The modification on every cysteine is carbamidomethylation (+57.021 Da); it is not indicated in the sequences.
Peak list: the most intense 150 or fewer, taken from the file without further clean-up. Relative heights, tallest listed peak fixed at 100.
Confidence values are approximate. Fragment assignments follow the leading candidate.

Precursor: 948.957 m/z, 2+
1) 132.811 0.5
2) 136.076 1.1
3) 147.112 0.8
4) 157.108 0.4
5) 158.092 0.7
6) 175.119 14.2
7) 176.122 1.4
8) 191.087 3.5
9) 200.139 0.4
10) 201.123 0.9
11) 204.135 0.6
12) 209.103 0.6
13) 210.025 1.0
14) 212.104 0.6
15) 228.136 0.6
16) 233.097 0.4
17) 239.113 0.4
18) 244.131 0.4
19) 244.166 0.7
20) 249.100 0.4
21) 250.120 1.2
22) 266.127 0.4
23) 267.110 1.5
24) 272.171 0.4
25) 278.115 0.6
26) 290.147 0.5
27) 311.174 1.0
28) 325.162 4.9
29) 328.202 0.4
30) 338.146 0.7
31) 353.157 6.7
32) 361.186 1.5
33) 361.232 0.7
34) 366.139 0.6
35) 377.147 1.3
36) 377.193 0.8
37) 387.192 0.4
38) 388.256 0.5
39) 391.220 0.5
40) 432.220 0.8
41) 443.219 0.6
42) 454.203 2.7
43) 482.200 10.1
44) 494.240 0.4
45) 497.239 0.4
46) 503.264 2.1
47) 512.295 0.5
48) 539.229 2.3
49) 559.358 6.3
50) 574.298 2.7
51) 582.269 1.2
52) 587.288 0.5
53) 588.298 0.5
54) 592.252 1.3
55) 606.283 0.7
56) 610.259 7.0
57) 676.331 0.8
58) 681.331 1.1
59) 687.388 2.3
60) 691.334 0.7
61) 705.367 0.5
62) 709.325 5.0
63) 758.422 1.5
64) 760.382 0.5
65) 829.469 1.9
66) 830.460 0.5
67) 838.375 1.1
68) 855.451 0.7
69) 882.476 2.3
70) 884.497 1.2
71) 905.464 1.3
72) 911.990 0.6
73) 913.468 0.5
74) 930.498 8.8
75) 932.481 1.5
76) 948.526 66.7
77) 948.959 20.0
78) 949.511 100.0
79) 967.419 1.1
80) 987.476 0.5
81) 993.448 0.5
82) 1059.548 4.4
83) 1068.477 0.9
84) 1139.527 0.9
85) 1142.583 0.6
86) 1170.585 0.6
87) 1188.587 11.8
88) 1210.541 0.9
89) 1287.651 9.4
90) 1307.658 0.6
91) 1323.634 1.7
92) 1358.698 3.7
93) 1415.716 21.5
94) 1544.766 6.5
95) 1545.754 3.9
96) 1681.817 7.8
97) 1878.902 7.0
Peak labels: y1-H2O 157.108 | y1-NH3 158.092 | y1 175.119 | y1 isotope 176.122 | internal AH 209.103 | internal GAV 228.136 | internal HE-CO 239.113 | internal TAA 244.131 | internal HE-H2O 249.100 | internal GAH 266.127 | internal HE 267.110 | y2 290.147 | a4 325.162 | internal AHE 338.146 | b4 353.157 | y3 361.186 | y4 432.220 | b5 482.200 | y5 503.264 | b6 539.229 | y6 574.298 | a7 582.269 | b7-H2O 592.252 | b7 610.259 | a8 681.331 | y7 687.388 | b8 709.325 | y8 758.422 | y9 829.469 | b9 838.375 | y10-NH3 913.468 | y10 930.498 | precursor++ 948.959 | b10 967.419 | y11 1059.548 | b11 1068.477 | y12-H2O 1170.585 | y12 1188.587 | b13 1210.541 | y13 1287.651 | b14 1323.634 | y14 1358.698 | y15 1415.716 | y16 1544.766 | y17 1681.817
Candidate sequences:
1. SGAHEGAVEETAALAAAADR (prob. 99%)
Modifications: none
Molecular formula: C77H125N25O31
Monoisotopic mass: 1895.8973 Da
Intensity explained: 44%
Cleavages seen: 17 of 19
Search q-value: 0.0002
Protein match: Diapolycopene oxygenase (crtP, A0ABY3Z8Q9)

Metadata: The specimen is from Streptomyces rimosus subsp. rimosus. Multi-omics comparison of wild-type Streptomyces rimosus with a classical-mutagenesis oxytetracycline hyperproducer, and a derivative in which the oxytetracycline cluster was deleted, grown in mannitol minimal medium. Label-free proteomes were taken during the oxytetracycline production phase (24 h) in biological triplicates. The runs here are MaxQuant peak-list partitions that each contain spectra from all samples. For digestion, trypsin was used. The measurements were made on Q Exactive HF. Processing: isotope clusters collapsed and converted to charge 1; other peaks left as measured.